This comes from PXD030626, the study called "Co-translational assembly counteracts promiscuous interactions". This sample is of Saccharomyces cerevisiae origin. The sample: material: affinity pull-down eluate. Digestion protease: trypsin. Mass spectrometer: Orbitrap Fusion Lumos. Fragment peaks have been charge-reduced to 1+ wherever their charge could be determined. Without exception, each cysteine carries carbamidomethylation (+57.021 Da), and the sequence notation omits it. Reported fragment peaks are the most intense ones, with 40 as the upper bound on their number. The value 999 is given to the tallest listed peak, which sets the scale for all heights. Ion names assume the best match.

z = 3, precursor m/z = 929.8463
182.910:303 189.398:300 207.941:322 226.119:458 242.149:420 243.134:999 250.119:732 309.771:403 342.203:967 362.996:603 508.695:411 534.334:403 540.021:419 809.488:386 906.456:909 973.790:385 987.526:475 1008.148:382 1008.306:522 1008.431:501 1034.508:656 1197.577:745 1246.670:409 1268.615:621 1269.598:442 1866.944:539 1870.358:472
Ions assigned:
226.119  internal PQ
242.149  internal QL
243.134  b2
342.203  b3
534.334  b5-H2O
906.456  y8
1034.508  y9
1197.577  y10
1268.615  y11
1866.944  y16
Ranking: {"LEVLPQLKPFLQLAYQSSEVLSER": 0.90}
Modified residues: none
Formula: C128H207N31O38
Precursor error: -1.7 ppm
Matched intensity: 47%